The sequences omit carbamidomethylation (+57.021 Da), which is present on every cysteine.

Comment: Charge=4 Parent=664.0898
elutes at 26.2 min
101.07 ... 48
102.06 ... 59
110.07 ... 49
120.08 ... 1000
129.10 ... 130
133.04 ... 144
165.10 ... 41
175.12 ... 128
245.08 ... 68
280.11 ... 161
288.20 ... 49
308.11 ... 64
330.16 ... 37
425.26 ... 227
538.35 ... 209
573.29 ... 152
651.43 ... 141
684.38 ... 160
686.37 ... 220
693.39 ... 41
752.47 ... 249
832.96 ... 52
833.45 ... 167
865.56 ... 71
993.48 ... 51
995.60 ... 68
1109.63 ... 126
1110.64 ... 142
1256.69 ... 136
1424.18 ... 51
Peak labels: 175.12 (y1), 288.20 (y2), 425.26 (y3), 538.35 (y4), 651.43 (y5), 752.47 (y6), 865.56 (y7), 1109.63 (y9), 1256.69 (y10), 573.29 (b5), 686.37 (b6), 833.45 (b7), 993.48 (b8), 684.38 (y11-NH3(2+)), 245.08 (int DE), 280.11 (int FC-CO), 308.11 (int FC), 101.07 (imm(Q)), 102.06 (imm(E)), 110.07 (imm(H)), 120.08 (imm(F)), 133.04 (imm(C(cam)))
Best hit: KDTEVLFCFEQFDELTLLHLR
P(correct): 0.99
Other possibilities: none in contention
PTMs: only the fixed ones; Chemical formula: C121H185N29O36S; Error: +1.6 ppm; Share of listed intensity explained: 87%; Protein: Heat shock protein 75 kDa, mitochondrial (TRAP1, Q12931); Taxon: Homo sapiens; Neutral mass: 2652.330 Da

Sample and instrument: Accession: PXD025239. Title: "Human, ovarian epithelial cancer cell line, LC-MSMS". The sample under study is from Homo sapiens. Recorded for this sample: strain: HeyA8; material: cells; genotype: ECM1 shRNA + HA-ECM1a mutant overexpression; extract: anti-HA co-IP, membrane fraction. Peptides were produced with trypsin as the protease. Acquisition: HCD on Q Exactive.